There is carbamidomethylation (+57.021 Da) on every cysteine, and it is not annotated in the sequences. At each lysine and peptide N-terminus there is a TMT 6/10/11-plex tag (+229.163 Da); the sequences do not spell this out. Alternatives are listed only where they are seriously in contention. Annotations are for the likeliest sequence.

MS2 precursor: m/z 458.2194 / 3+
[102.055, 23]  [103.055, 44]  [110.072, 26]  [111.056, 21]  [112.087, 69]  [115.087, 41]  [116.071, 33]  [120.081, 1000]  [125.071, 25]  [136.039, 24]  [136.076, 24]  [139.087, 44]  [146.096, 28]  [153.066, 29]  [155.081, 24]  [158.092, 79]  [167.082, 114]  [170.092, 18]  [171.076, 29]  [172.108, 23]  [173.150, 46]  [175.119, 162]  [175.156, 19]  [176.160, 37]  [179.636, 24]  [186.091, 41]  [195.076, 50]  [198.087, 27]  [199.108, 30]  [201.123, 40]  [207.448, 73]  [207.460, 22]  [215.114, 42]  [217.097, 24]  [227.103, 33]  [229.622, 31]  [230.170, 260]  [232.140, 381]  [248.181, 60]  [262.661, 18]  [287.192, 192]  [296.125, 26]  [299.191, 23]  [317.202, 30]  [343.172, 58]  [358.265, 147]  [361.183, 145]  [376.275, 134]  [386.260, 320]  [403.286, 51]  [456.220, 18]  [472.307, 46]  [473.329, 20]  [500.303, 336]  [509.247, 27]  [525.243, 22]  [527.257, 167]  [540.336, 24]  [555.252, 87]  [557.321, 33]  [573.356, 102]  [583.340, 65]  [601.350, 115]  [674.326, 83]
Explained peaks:
mz,ion
102.055,immonium E
112.087,immonium R-NH3
120.081,immonium F
158.092,y1-NH3
175.119,y1
199.108,PE-CO internal
215.114,y2-NH3
227.103,PE internal
229.622,y4++
230.170,cleaved tag
232.140,y2
287.192,b1
343.172,y3-H2O
358.265,a2
361.183,y3
386.260,b2
472.307,a3
500.303,b3
527.257,y5-H3PO4
573.356,a4
583.340,b4-H2O
601.350,b4
674.326,y6-H3PO4
Candidate peptides:
1. GVNTFS(ph)PEGR, high
Elemental formula: C53[13C]4H91N15[15N]O21P; Calculated monoisotopic mass: 1371.6387 Da; Precursor mass error: -1.7 ppm; Share of listed intensity explained: 72%; Bonds covered: 8 of 9; Organism: Homo sapiens; Neutral mass: 1371.636 Da; Order taken from the database: F5-S6

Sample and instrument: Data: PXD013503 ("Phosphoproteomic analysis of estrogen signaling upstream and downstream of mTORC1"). The sample was prepared from Homo sapiens. Experimental condition: strain: MCF-7; material: cells; mixed conditions: estrogen; estrogen plus rapamycin. Instrument: Q Exactive.